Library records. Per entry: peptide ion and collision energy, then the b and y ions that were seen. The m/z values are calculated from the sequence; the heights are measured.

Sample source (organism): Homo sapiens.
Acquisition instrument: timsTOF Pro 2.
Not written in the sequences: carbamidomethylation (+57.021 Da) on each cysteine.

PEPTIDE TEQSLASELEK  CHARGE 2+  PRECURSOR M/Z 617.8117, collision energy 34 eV
359.156	57 = b_3
676.351	68 = y_6
789.435	56 = y_7
876.467	100 = y_8
1004.526	71 = y_9
1133.568	16 = y_10

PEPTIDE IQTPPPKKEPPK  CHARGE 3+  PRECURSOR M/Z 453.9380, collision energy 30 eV
244.166	69 = y_2
440.250	23 = b_4
470.261	100 = y_4
509.308	50 = y_9++
558.824	61 = b_10++
598.356	40 = y_5
607.351	39 = b_11++
623.861	80 = y_11++
762.451	38 = b_7
890.546	25 = b_8
920.556	37 = y_8
1116.641	42 = b_10
1118.657	44 = y_10

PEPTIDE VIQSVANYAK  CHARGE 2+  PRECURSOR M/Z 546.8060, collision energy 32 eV
341.218	42 = b_3
381.213	43 = y_3
495.256	39 = y_4
566.293	29 = y_5
665.362	24 = y_6
752.394	100 = y_7
880.452	59 = y_8

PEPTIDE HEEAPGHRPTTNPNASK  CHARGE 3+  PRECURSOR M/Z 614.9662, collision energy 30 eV
516.278	35 = y_5
607.289	65 = b_11++
630.321	47 = y_6
664.311	61 = b_12++
688.855	75 = y_13++
712.837	36 = b_13++
788.895	82 = y_15++
805.377	99 = b_15++
848.893	58 = b_16++
853.416	100 = y_16++
929.469	24 = y_9

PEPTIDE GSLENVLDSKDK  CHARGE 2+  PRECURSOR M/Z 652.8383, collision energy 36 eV
705.378	84 = y_6
713.383	75 = b_7
804.446	100 = y_7
918.489	79 = y_8
1047.532	76 = y_9
1158.564	47 = b_11

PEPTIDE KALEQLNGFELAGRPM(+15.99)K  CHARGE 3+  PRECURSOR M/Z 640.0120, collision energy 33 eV
570.325	88 = b_5
675.361	78 = y_6
683.409	100 = b_6
788.445	58 = y_7
797.452	41 = b_7
1001.541	82 = b_9
1121.577	50 = y_10
1130.584	69 = b_10

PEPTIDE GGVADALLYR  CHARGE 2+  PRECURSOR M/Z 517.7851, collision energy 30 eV
214.119	41 = b_3
285.156	21 = b_4
338.182	23 = y_2
400.183	26 = b_5
451.266	28 = y_3
471.220	5 = b_6
564.350	75 = y_4
584.304	34 = b_7
635.388	34 = y_5
750.414	63 = y_6
821.452	100 = y_7
920.520	23 = y_8

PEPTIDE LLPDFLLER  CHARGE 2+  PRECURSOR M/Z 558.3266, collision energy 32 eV
417.246	100 = y_3
530.330	61 = y_4
677.398	68 = y_5
792.425	55 = y_6
889.478	55 = y_7
1002.562	50 = y_8

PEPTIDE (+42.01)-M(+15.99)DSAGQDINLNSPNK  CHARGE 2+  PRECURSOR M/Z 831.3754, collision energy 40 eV
305.080	33 = b_2
358.208	73 = y_3
392.112	55 = b_3
445.241	64 = y_4
463.149	54 = b_4
520.171	38 = b_5
559.283	100 = y_5
648.229	29 = b_6
672.367	53 = y_6
763.256	34 = b_7
786.410	27 = y_7
876.340	39 = b_8
899.495	29 = y_8
1014.521	53 = y_9
1103.467	24 = b_10
1142.580	51 = y_10
1199.601	37 = y_11
1217.510	40 = b_11
1270.639	31 = y_12
1472.698	36 = y_14

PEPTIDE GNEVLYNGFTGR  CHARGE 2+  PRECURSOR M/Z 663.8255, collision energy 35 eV
301.114	100 = b_3
333.188	48 = y_3
400.183	42 = b_4
513.267	56 = b_5
537.278	32 = y_5
651.321	76 = y_6
676.330	60 = b_6
814.384	69 = y_7
927.468	35 = y_8
1026.537	30 = y_9
1095.510	18 = b_10

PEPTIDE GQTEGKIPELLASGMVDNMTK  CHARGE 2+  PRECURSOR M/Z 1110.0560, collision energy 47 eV
473.199	86 = b_5
601.294	60 = b_6
608.271	78 = y_5
714.378	72 = b_7
1053.557	97 = b_10
1166.642	40 = b_11
1237.679	100 = b_12
1505.734	74 = y_14

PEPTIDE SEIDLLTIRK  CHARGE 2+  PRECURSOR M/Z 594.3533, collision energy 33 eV
217.082	32 = b_2
303.214	27 = y_2
330.166	27 = b_3
416.298	17 = y_3
445.193	13 = b_4
517.346	27 = y_4
558.277	15 = b_5
630.430	100 = y_5
671.361	17 = b_6
743.514	33 = y_6
858.541	30 = y_7
971.625	14 = y_8
1041.594	11 = b_9